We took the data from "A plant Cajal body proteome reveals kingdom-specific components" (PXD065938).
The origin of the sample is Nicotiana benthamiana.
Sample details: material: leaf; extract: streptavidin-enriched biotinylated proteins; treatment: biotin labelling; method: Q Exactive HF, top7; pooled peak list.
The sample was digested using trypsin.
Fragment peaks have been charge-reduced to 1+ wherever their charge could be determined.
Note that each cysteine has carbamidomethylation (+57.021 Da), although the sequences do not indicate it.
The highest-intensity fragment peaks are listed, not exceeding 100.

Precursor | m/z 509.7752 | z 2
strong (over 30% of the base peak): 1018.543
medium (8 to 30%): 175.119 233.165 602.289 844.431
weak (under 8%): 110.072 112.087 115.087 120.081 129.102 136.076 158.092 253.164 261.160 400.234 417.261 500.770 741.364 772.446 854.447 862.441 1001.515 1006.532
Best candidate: FIRPQSDR
Est. probability: 0.90
Also possible: none close
Modifications: none; Formula: C44H71N15O13; Calculated monoisotopic mass: 1017.5356 Da; Intensity explained: 91%; Backbone bonds with an ion: 3 of 7; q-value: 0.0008; Neutral mass: 1017.536 Da
Interpreted peaks: y1 175.119 | y5 602.289 | b2 261.160 | b3 417.261 | b7 844.431 | y1-NH3 158.092 | y6-NH3 741.364 | y7-NH3 854.447 | b3-NH3 400.234 | a2 233.165 | precursor-H2O(2+) 500.770 | precursor 1018.543 | R-NH3 immonium 112.087 | F immonium 120.081